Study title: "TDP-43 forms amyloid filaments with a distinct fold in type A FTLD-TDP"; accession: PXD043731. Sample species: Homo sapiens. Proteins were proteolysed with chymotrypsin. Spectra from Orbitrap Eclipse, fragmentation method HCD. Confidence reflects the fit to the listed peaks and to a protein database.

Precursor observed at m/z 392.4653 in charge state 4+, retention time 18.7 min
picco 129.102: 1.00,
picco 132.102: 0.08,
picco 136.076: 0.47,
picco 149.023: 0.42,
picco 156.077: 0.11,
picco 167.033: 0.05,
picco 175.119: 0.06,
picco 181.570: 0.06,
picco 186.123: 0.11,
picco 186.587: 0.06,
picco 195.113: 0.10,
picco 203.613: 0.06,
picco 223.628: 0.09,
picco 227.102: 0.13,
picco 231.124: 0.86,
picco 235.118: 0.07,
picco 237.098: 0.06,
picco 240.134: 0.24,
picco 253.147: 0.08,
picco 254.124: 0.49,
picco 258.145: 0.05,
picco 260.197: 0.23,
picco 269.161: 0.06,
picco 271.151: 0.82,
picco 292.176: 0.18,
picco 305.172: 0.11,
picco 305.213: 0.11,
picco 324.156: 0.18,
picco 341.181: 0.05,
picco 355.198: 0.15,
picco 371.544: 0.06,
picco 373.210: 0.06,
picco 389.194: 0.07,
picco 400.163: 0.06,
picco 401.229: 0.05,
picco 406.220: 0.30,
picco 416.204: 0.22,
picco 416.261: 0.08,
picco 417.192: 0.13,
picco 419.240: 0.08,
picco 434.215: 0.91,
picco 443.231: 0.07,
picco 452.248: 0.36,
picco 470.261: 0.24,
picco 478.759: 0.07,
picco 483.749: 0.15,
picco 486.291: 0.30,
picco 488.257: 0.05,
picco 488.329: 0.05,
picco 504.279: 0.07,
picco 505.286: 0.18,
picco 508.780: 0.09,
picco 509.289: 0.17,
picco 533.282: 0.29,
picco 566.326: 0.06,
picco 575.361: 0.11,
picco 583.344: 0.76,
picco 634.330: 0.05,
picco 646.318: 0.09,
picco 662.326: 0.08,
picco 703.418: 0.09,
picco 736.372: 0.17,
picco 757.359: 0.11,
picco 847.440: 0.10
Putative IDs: {"NRYVEGKHPPEKL": "confident"}
Formula: C70H111N21O20 | Explained intensity: 59% | From protein: Heat shock 70 kDa protein 12A (HSPA12A, O43301) | Neutral mass: 1565.832 Da
Fragment assignments:
picco 129.102: 1.00 "unknown",
picco 132.102: 0.08 "y1",
picco 136.076: 0.47 "immonium Y",
picco 149.023: 0.42 "unknown",
picco 156.077: 0.11 "unknown",
picco 167.033: 0.05 "unknown",
picco 175.119: 0.06 "unknown",
picco 181.570: 0.06 "unknown",
picco 186.123: 0.11 "GK internal",
picco 186.587: 0.06 "unknown",
picco 195.113: 0.10 "PP internal",
picco 203.613: 0.06 "unknown",
picco 223.628: 0.09 "unknown",
picco 227.102: 0.13 "PE internal",
picco 231.124: 0.86 "unknown",
picco 235.118: 0.07 "HP internal",
picco 237.098: 0.06 "unknown",
picco 240.134: 0.24 "EK-H2O internal",
picco 253.147: 0.08 "unknown",
picco 254.124: 0.49 "b2-NH3",
picco 258.145: 0.05 "EK internal",
picco 260.197: 0.23 "y2",
picco 269.161: 0.06 "unknown",
picco 271.151: 0.82 "b2",
picco 292.176: 0.18 "y5^2",
picco 305.172: 0.11 "unknown",
picco 305.213: 0.11 "unknown",
picco 324.156: 0.18 "PPE internal",
picco 341.181: 0.05 "unknown",
picco 355.198: 0.15 "PEK internal",
picco 371.544: 0.06 "unknown",
picco 373.210: 0.06 "unknown",
picco 389.194: 0.07 "unknown",
picco 400.163: 0.06 "unknown",
picco 401.229: 0.05 "unknown",
picco 406.220: 0.30 "a3",
picco 416.204: 0.22 "b3-H2O",
picco 416.261: 0.08 "unknown",
picco 417.192: 0.13 "b3-NH3",
picco 419.240: 0.08 "RYV internal",
picco 434.215: 0.91 "b3",
picco 443.231: 0.07 "unknown",
picco 452.248: 0.36 "PPEK internal",
picco 470.261: 0.24 "unknown",
picco 478.759: 0.07 "unknown",
picco 483.749: 0.15 "b8-H2O^2",
picco 486.291: 0.30 "y4",
picco 488.257: 0.05 "unknown",
picco 488.329: 0.05 "unknown",
picco 504.279: 0.07 "unknown",
picco 505.286: 0.18 "a4",
picco 508.780: 0.09 "y9-H2O^2",
picco 509.289: 0.17 "unknown",
picco 533.282: 0.29 "b4",
picco 566.326: 0.06 "unknown",
picco 575.361: 0.11 "unknown",
picco 583.344: 0.76 "y5",
picco 634.330: 0.05 "a5",
picco 646.318: 0.09 "unknown",
picco 662.326: 0.08 "b5",
picco 703.418: 0.09 "unknown",
picco 736.372: 0.17 "unknown",
picco 757.359: 0.11 "unknown",
picco 847.440: 0.10 "b7"